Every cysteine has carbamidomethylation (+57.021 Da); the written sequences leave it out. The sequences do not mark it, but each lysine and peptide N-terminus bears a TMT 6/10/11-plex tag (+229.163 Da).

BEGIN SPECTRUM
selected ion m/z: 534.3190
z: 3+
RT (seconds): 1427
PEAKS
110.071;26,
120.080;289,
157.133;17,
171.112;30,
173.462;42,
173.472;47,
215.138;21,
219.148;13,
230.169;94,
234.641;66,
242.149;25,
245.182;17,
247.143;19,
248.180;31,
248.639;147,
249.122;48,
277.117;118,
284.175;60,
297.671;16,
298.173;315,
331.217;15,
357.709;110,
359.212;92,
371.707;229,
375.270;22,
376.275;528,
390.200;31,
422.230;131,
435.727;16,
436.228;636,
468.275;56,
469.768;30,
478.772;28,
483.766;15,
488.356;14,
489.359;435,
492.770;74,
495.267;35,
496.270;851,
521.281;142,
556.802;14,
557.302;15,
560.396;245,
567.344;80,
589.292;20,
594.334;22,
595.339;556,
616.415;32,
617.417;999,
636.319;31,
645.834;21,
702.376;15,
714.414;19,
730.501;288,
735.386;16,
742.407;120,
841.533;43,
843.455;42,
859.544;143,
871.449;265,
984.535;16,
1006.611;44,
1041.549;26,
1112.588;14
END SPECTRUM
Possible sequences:
1) EHVFELGALK | 99%
Molecular formula: C69[13C]8H123N15[15N]2O19; Calculated mass: 1599.9390 Da; Mass error: -2.4 ppm; Backbone bonds with an ion: 9 of 9; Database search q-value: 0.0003; From protein: Probable vacuolar protein sorting-associated protein 16 homolog (CTHT_0026760, G0S6M7); Residues: 656-665; Order taken from the database: none
Peak assignments: 376.275 [y1], 489.359 [y2], 245.182 [y2^2], 560.396 [y3], 617.417 [y4], 730.501 [y5], 859.544 [y6], 1006.611 [y7], 359.212 [b1], 496.270 [b2], 248.639 [b2^2], 595.339 [b3], 298.173 [b3^2], 742.407 [b4], 371.707 [b4^2], 871.449 [b5], 436.228 [b5^2], 984.535 [b6], 492.770 [b6^2], 1041.549 [b7], 521.281 [b7^2], 1112.588 [b8], 556.802 [b8^2], 841.533 [y6-H2O], 483.766 [b6-H2O^2], 331.217 [a1], 468.275 [a2], 567.344 [a3], 714.414 [a4], 843.455 [a5], 171.112 [internal LG], 219.148 [internal VF-CO], 242.149 [internal LGA], 247.143 [internal VF], 249.122 [internal FE-CO], 277.117 [internal FE], 390.200 [internal FEL], 110.071 [immonium H], 120.080 [immonium F], 230.169 [whole tag], 557.302 [b8^2 isotope]

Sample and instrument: Species of origin: Thermochaetoides thermophila. Sample conditions: strain: CGMCC 3.17990; material: mycelium; medium: CCM medium; time: 3 days growth; temperature: 30, 50 and 55 °C mixed in one TMT set; fraction: 6. The sample was digested using trypsin. The instrument was Q Exactive Plus, and the fragmentation method was HCD.